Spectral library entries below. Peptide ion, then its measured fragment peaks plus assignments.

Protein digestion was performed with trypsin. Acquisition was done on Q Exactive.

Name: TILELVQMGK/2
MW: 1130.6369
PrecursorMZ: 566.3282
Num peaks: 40
101.0699 13 imm Q
102.0557 2 imm E
120.0812 7
129.1026 8 y1-18
130.0866 3 y1-17
136.0764 4
142.1231 6
147.1134 6 y1
157.1338 3
159.0923 3
169.1339 2
171.1132 3
175.1187 2
185.1291 3
185.1658 3 internal LV-28
187.1447 100 a2
197.1282 2 b2-18
199.1810 8 internal IL-28
200.1400 2 internal VQ-28
204.1347 8 y2
213.1604 2 internal LV
215.1400 28 b2
227.1759 3 internal IL
228.1346 6 internal VQ
243.1345 21 internal LE
260.1071 2 internal QM
285.2287 14
317.1292 2 internal QMG
333.1762 2
335.1751 14 y3
341.2192 5 internal LVQ
356.2191 10 internal ILE
371.2419 3
445.2253 6 y4-18
446.2098 11 y4-17
463.2348 9 y4
562.3052 7 y5
675.3871 10 y6
804.4333 7 y7
917.5110 8 y8
Confidence: 99%

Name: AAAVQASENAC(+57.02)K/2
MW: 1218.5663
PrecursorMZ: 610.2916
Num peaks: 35
101.0714 7 imm Q
115.0870 33 a2
129.1024 8 y1-18
136.8580 5
143.0815 83 b2
143.1175 30 internal AV-28
147.1130 4 y1
155.0810 4
169.0972 22
171.1134 5 internal AV
214.1185 100 b3
221.0841 5
228.1349 7 internal VQ
239.0934 8
243.3962 5
251.1518 5
285.0092 13
285.1940 10 a4
289.1322 5 y2-18
299.0628 11
307.1432 27 y2
313.1884 5 b4
355.0693 16
378.1816 11 y3
402.1602 10 internal ASEN
444.9748 16
475.1995 8 y4-17
492.2234 10 y4
516.8849 9
584.2349 10
692.1005 9
708.3010 14 y6
779.3270 30
850.2443 8
890.3652 42 y8-17
Confidence: 99%